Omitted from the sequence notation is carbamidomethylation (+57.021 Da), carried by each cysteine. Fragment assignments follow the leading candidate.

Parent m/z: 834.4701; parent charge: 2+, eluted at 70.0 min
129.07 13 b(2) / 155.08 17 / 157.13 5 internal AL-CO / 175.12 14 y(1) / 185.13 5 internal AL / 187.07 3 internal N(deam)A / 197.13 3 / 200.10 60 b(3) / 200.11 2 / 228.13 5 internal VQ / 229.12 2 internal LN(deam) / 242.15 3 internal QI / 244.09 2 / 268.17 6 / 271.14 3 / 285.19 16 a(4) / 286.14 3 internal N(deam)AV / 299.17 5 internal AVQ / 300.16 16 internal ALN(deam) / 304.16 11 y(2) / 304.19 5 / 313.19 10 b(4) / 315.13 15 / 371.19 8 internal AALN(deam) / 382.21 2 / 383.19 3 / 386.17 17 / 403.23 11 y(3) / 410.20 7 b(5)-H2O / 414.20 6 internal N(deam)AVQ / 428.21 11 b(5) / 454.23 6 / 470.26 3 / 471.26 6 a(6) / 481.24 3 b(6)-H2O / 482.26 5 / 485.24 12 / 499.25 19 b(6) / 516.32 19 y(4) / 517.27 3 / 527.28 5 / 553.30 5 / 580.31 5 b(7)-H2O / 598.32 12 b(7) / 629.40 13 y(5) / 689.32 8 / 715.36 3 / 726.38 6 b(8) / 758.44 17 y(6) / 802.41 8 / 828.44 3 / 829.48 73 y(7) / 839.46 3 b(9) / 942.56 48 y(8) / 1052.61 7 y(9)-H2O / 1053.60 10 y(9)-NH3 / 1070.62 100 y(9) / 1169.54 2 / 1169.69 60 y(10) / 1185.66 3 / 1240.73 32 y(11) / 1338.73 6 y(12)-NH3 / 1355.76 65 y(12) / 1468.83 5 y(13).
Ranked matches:
1. GAALN(deam)AVQIAELLVER, secure
Modified residues: deamidation on N5 | Theoretical neutral mass: 1666.9254 Da | Precursor error: +0.2 ppm | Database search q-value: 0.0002 | Protein: Aspartate-semialdehyde dehydrogenase (asd, Q55512) | Location: 320-335 | Measured neutral mass: 1666.926 Da | Residues the ladder does not order: G1-A2

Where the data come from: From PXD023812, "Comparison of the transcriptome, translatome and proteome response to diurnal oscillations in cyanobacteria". Species of origin: Synechocystis sp. PCC 6803 substr. GT-I. Recorded for this sample: strain: PCC 6803 substrain GT-I; material: cells; medium: BG-11; setting: turbidostat photobioreactor, artificial day-night light regime, 7% CO2. Digestion enzyme: trypsin. How were the spectra acquired? On Q Exactive HF, using HCD.